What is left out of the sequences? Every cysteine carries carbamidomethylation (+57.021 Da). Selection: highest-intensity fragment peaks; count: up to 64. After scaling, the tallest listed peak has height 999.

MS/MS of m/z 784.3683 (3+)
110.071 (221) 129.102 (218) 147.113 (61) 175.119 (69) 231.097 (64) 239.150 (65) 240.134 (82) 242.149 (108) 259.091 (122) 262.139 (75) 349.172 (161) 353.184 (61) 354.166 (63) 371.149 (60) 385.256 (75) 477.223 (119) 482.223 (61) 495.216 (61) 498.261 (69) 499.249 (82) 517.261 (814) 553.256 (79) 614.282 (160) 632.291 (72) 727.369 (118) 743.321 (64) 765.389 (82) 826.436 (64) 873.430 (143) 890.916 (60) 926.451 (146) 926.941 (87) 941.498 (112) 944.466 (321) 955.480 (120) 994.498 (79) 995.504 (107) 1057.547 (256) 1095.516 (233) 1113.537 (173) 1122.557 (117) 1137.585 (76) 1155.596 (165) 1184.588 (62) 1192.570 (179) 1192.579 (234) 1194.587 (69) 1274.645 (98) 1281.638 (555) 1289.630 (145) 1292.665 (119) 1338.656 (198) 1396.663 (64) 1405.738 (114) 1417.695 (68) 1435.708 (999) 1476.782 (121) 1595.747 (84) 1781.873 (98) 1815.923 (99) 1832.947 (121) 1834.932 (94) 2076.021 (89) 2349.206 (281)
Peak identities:
- 175.119: y_1
- 477.223: y_4
- 614.282: y_5
- 727.369: y_6
- 941.498: y_8
- 1113.537: y_10
- 1184.588: y_11
- 1281.638: y_12
- 1338.656: y_13
- 1435.708: y_14
- 1595.747: y_15
- 890.916: y_18++
- 259.091: b_2
- 1417.695: y_14-H2O
- 354.166: b_3-H2O
- 482.223: b_4-H2O
- 553.256: b_5-H2O
- 231.097: a_2
- 495.216: int. PGPAGD
- 110.071: imm. H
First choice: EELQAAGGCPGPAGDTLLHCAAR
Est. probability: 0.99
Modified residues: only the fixed ones; Molecular formula: C96H155N31O34S2; Error: +1.6 ppm; Intensity explained: 37%; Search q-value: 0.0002; Order not fixed by the main ion series: L3-A5, A6-G8, G14-D15, T16-L17, C20-A22
Probable second peptide in the scan: KQQLAGEAEISHLALQDPASDK/3 at m/z 783.74, with y_1 147.113, y_2 262.139, y_3 349.172, y_5 517.261, y_6 632.291, b_8 826.436, y_8 873.430, y_9 944.466, b_9 955.480, y_10 1057.547, b_11 1155.596, b_12 1292.665, b_13 1405.738, b_14 1476.782, b_17 1832.947

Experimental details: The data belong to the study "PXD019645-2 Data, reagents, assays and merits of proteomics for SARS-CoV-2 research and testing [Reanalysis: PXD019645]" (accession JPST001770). enzyme=trypsin. Tandem mass spectra were obtained on Orbitrap Fusion Lumos.